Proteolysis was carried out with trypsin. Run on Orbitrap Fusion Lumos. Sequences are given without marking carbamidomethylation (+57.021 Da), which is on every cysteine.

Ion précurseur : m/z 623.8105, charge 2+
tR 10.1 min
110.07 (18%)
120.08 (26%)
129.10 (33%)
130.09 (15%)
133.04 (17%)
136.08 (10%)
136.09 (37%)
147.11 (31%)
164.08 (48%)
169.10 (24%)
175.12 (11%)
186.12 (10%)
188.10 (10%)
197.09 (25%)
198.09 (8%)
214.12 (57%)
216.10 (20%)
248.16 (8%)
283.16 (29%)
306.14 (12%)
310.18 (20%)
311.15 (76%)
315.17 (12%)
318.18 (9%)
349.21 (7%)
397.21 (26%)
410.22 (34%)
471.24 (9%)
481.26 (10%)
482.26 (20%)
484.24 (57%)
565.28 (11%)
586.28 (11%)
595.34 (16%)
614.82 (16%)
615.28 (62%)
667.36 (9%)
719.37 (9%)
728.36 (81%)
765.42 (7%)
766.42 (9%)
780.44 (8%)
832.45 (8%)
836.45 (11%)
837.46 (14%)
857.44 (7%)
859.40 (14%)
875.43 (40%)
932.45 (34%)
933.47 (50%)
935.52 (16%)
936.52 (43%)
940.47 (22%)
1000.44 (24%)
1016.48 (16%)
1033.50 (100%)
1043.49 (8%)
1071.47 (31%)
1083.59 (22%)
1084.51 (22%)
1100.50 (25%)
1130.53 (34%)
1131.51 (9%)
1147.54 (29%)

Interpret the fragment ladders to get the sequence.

Given a precursor m/z of 623.8105 and a charge of 2+, the neutral mass equals 1245.606 Da.

From the C-terminus, the y series, with water plus one proton (19.018) as its origin:
y1 147.11: +128.09 = K
y2 310.18: +163.07 = Y
y3 397.21: +87.03 = S
y4 484.24: +87.03 = S
y5 615.28: +131.04 = M
y6 728.36: +113.08 = L/I
y7 875.43: +147.07 = F
y8 932.45: +57.02 = G
y9 1033.50: +101.05 = T
y10 1147.54: +114.04 = N
Last y ion to whole peptide (MH+): 99.07 = V

We read the b series from the N-terminus, starting from a proton (1.007):
b2 214.12: +213.11 = maybe G + R, or N + V; order not shown
b3 315.17: +101.05 = T
b(n) 1100.50: +785.33 = unidentified residues
From: last b ion; to: whole peptide (MH+ - H2O); difference: 128.10 = K

Match: VNTGFLMSSYK, calculated mass 1245.606 Da. Caveat: nothing in these steps tells L from I.

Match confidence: firm
Ions assigned: 120.08 F immonium; 129.10 y(1)-H2O; 130.09 y(1)-NH3; 136.08 Y immonium; 147.11 y(1); 186.12 a(2); 188.10 int. NT-CO; 197.09 b(2)-NH3; 198.09 int. NT-H2O; 214.12 b(2); 216.10 int. NT; 306.14 int. TGF; 310.18 y(2); 315.17 b(3); 318.18 int. GFL; 397.21 y(3); 484.24 y(4); 565.28 y(10)-H2O^2; 615.28 y(5); 728.36 y(6); 875.43 y(7); 932.45 y(8); 1016.48 y(9)-NH3; 1033.50 y(9); 1100.50 b(10); 1147.54 y(10)